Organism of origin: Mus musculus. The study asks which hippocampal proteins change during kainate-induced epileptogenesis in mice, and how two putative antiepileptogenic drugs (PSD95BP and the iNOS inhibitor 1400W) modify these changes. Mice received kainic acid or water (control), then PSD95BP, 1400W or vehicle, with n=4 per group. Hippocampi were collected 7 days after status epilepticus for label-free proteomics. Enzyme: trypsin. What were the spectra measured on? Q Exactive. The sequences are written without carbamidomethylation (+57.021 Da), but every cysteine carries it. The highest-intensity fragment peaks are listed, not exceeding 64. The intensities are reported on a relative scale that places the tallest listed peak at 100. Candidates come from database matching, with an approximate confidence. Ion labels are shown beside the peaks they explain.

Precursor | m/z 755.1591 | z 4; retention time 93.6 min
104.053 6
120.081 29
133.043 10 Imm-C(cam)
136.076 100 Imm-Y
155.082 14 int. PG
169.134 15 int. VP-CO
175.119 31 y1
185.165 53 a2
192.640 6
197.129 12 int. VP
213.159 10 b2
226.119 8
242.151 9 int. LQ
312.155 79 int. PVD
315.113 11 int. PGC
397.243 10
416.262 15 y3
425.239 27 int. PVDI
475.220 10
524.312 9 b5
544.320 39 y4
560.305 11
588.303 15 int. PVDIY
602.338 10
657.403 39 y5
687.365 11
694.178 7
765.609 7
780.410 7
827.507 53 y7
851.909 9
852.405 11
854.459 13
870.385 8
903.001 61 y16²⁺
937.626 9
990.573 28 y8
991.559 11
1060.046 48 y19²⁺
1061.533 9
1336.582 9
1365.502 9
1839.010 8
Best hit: IVPVDIYVPGCPPTAEALLYGILQLQR plus a sodium ion in place of a proton (+21.982 Da), site not determined
How sure: 0.40
Other candidates: something else, probability 0.60